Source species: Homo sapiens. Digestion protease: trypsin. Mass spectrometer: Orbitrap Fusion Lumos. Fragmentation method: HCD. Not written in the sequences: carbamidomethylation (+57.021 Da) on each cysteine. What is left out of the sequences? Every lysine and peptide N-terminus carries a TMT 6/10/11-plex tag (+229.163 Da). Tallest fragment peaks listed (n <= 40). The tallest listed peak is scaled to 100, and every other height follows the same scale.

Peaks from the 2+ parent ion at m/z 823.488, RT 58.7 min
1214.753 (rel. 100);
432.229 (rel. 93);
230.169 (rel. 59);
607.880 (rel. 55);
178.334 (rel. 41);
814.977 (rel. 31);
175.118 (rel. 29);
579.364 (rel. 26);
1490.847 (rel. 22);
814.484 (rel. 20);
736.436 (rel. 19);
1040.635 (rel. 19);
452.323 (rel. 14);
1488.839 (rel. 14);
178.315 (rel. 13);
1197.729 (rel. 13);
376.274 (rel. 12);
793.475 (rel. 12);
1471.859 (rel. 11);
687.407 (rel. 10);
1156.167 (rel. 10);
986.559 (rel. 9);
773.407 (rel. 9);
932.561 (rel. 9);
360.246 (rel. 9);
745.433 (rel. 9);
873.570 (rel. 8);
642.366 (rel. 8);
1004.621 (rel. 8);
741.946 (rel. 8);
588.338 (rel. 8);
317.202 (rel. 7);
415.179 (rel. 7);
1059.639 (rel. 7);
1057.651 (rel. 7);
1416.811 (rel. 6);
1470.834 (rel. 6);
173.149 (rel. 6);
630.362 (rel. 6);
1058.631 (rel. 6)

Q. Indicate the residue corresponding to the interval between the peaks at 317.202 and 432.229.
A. The residue mass of aspartate (D) is 115.027, which matches the gap of 115.027.

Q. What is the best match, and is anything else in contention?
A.
- SDPIMLLKDR (0.99)

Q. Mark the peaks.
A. 175.118 = y1 | 230.169 = whole tag | 317.202 = b1 | 432.229 = b2 | 607.880 = y8(2+) | 642.366 = b4 | 736.436 = b9(2+) | 773.407 = b5 | 814.484 = precursor-18(2+) | 814.977 = precursor-17(2+) | 873.570 = y5 | 1004.621 = y6 | 1197.729 = y8-17 | 1214.753 = y8 | 1471.859 = b9